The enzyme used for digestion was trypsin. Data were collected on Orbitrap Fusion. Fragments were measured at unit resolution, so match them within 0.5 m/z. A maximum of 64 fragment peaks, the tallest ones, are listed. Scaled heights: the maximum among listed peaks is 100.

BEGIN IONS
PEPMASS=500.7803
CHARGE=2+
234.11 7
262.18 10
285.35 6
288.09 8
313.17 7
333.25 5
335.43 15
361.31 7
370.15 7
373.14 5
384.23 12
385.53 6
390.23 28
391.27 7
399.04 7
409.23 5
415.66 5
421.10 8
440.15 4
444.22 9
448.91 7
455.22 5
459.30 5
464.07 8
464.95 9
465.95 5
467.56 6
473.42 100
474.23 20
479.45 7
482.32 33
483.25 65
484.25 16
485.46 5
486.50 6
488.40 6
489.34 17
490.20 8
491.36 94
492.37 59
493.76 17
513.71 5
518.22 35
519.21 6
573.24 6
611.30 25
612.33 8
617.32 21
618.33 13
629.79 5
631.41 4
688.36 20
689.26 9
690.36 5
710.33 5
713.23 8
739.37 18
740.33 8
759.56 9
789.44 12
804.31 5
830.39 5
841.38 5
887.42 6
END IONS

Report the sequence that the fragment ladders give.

Precursor m/z 500.7803 at 2+ works out to 999.546 Da neutral mass.

y series (read from the C-terminus; start 19.018, water plus a proton):
y? 333.25: +314.23 = a gap consistent with K/Q + W
y? 390.23: +56.98 = G
y? 518.22: +127.99 = K/Q
y? 617.32: +99.10 = V
y? 688.36: +71.04 = A
y? 830.39: +142.03 = perhaps A + A
y? 887.42: +57.03 = G
Remainder from the last y ion to MH+: 113.13 = L/I

b ions, from the N-terminus, starting at a proton (1.007):
b? 313.17: +312.16 = perhaps R + R
b? 384.23: +71.06 = A
b? 483.25: +99.02 = V
b? 611.30: +128.05 = K/Q

Putting the steps together: LG[142.03]AV(K/Q)G[314.23]. This is not a full sequence. I and L are not distinguished.

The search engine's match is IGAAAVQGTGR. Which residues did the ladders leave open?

142.03 Da is AA, whose residues add up to 142.074.
314.23 Da is TGR, whose residues add up to 314.170.
Calculated mass 999.546 Da; observed 999.546 Da.

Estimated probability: 99%
Fragment ions:
313.17	b4
333.25	y3
373.14	y4-NH3
384.23	b5
390.23	y4
391.27	y4 isotope
444.22	y10++
483.25	b6
484.25	b6 isotope
491.36	prec-H2O++
518.22	y5
519.21	y5 isotope
611.30	b7
612.33	b7 isotope
617.32	y6
688.36	y7
689.26	y7 isotope
830.39	y9
887.42	y10